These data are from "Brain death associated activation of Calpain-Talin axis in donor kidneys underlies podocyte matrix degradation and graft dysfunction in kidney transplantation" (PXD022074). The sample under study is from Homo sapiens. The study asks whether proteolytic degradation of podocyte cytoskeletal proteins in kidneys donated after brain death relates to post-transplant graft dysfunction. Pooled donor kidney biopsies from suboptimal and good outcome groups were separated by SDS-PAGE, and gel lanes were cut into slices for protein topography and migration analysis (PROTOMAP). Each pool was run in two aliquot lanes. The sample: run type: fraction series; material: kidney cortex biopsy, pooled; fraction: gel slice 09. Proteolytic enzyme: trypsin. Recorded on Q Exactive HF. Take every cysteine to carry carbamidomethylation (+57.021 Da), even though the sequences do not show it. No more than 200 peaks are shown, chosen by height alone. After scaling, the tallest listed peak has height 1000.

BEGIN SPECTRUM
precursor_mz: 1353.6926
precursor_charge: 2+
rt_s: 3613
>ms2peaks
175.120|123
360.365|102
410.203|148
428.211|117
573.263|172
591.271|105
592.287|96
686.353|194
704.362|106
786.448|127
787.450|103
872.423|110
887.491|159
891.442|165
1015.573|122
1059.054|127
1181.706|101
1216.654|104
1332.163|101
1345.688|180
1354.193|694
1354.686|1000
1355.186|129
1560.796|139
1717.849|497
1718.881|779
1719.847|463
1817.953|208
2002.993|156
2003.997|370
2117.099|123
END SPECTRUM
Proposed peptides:
1. TPSAAYLWVGTGASEAEKTGAQELLR | 0.90
Formula: C119H188N32O40
Matched intensity: 31%
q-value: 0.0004
Order not shown by the fragments: T1-A5, W8-V9, G10-E17, G20-L25
Peak annotations:
y1	175.120
b5-H2O	410.203
b5	428.211
b6-H2O	573.263
b6	591.271
b7-H2O	686.353
b7	704.362
y7	786.448
y7 isotope	787.450
b8-H2O	872.423
y8	887.491
y9	1015.573
y17	1717.849
y19	2002.993